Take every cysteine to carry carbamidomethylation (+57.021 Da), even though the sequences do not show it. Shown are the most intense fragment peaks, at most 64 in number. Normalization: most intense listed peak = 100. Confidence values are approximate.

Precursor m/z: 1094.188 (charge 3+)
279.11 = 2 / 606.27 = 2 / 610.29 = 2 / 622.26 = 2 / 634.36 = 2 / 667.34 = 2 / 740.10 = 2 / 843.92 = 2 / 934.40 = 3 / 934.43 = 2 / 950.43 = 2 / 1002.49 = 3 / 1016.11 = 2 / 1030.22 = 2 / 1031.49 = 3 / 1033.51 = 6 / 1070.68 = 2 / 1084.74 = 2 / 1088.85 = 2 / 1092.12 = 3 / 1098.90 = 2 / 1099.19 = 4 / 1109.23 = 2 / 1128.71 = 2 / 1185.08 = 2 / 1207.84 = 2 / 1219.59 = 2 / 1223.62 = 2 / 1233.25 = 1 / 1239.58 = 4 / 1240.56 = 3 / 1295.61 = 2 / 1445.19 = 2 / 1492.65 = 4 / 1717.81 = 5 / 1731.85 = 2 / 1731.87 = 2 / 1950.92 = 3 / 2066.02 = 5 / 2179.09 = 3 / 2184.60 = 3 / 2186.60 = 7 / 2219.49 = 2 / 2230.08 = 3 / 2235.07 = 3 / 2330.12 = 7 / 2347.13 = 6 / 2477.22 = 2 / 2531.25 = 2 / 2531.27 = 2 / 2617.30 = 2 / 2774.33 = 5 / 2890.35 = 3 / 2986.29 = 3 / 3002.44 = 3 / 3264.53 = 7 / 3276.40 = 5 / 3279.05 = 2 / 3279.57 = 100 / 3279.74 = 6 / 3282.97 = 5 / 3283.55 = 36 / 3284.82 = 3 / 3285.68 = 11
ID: FMLDDQSLTYLHVPAGCITAIQAEEENSK (very likely, 90%)
Chemical formula: C142H222N36O49S2; Calculated monoisotopic mass: 3279.5428 Da; Explained intensity: 16%; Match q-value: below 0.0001; Order taken from the database: F1-M2, S7-L8, Y10-V13, P14-A15, G16-I18, T19-I21, Q22-E24, E25-K29
Identified fragments:
ion	m/z
b_2	279.11
y_5	606.27
y_11++	610.29
b_5	622.26
y_8	934.40
b_8	950.43
b_18++	1031.49
y_11	1219.59
y_26++	1445.19
y_16	1717.81
b_15	1731.85
y_20	2230.08
b_21-NH3	2330.12
b_21	2347.13
y_23	2531.25
y_25	2774.33
y_27	3002.44

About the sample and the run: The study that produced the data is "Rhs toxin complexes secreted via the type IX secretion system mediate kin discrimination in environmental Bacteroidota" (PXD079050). organism=Chryseobacterium nematophagum. Experimental condition: material: culture supernatant (secreted proteins); time: overnight culture; extract: TCA precipitation. The proteins underwent trypsin digestion. Mass spectrometer used: timsTOF HT.